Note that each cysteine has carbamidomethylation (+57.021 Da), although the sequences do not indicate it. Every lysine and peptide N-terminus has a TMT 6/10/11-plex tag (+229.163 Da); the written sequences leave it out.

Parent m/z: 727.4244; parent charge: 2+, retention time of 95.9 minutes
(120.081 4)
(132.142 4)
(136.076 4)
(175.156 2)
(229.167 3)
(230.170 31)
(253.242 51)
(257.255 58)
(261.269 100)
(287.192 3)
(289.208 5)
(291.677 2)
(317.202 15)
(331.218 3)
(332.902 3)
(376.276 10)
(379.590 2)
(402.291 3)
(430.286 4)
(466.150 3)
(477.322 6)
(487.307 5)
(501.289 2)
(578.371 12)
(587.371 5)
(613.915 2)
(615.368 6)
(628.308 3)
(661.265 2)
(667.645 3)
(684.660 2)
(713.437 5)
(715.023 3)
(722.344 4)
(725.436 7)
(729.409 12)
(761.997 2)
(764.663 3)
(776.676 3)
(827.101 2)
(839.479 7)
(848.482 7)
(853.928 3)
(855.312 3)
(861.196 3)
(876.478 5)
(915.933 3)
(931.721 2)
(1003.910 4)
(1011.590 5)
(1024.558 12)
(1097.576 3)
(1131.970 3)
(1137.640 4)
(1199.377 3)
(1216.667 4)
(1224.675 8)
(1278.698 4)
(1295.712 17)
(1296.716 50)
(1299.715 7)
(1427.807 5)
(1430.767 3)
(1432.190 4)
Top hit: SIGQNFTTK [near certain, 99%]
Calculated monoisotopic mass: 1452.8342 Da | Precursor error: +0.0 ppm | Share of listed intensity explained: 28% | Cleavages seen: 8 of 8 | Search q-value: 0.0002 | Neutral mass: 1452.834 Da | Order not shown by the fragments: none
Labelled peaks:
120.08: imm(F)
230.17: cleaved tag
289.21: a1+
317.20: b1+
376.28: y1+
402.29: a2+
430.29: b2+
477.32: y2+
487.31: b3+
578.37: y3+
587.37: a4+
615.37: b4+
725.44: y4+
729.41: b5+
839.48: y5+
848.48: a6+
876.48: b6+
1024.56: y7+
1137.64: y8+

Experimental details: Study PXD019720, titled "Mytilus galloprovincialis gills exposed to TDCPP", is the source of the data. Taxonomy: Mytilus galloprovincialis. Recorded for this sample: run type: fraction series; material: gills; mixed conditions: control, solvent control (acetone) and TDCPP 10 µg/L at 7 and 28 days; extract: high pH reversed-phase peptide fraction; fraction: fraction 7. Digestion: trypsin. Instrument: LTQ Orbitrap Elite.